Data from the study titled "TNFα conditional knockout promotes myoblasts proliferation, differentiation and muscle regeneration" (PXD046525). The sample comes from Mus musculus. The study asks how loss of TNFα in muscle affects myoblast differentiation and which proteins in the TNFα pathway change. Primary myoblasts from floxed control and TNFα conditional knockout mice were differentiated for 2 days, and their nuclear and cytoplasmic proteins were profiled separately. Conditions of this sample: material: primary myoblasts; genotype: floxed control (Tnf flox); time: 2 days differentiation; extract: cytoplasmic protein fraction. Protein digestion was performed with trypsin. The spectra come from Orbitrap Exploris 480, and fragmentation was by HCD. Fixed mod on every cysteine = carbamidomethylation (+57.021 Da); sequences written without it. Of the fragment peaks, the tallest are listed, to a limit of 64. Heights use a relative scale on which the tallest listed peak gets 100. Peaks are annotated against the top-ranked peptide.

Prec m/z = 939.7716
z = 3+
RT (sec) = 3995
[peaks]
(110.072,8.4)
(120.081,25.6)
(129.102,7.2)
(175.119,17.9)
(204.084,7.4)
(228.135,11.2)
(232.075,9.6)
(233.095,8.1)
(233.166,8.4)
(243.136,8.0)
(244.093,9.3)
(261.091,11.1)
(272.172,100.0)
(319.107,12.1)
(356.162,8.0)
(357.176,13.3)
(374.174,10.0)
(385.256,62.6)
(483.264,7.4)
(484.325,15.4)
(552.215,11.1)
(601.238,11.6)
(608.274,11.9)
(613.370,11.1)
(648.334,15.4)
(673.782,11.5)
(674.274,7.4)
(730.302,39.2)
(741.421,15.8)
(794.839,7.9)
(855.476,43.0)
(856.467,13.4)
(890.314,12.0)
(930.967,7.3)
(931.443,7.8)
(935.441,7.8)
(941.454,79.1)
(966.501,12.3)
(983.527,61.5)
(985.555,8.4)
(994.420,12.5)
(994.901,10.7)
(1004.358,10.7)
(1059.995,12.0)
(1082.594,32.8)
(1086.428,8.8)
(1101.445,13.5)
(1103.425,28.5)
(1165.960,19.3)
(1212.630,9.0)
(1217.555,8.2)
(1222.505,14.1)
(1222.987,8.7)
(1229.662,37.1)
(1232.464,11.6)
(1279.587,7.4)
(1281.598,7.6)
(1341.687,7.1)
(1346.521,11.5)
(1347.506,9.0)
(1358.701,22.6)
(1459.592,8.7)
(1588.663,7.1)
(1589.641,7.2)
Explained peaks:
175.119	y1 +R
272.172	y2 +P
385.256	y3 +L
484.325	y4 +V
613.370	y5 +E
741.421	y6 +Q
855.476	y7 +N
983.527	y8 +Q
1082.594	y9 +V
1229.662	y10 +F
1358.701	y11 +E
232.075	b2 +CA
319.107	b3 +S
601.238	b6 +GPQ
890.314	b8 +CE
1004.358	b9 +N
1103.425	b10 +V
1232.464	b11 +E
1346.521	b12 +N
1459.592	b13 +L
966.501	y8-NH3
483.264	y8-H2O^2
1212.630	y10-NH3
1341.687	y11-NH3
204.084	a2
228.135	int NL
243.136	int LE
244.093	int EN
357.176	int ENL
120.081	imm. F
Putative peptide: CASGPQCENVENLEFVQNQEVLPR
ID confidence: high
Mods: only the fixed ones
Theoretical neutral mass: 2816.2858 Da
Error: +2.6 ppm
Matched intensity: 60%
Cleavages seen: 19 of 23
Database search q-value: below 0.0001
Organism: Mus musculus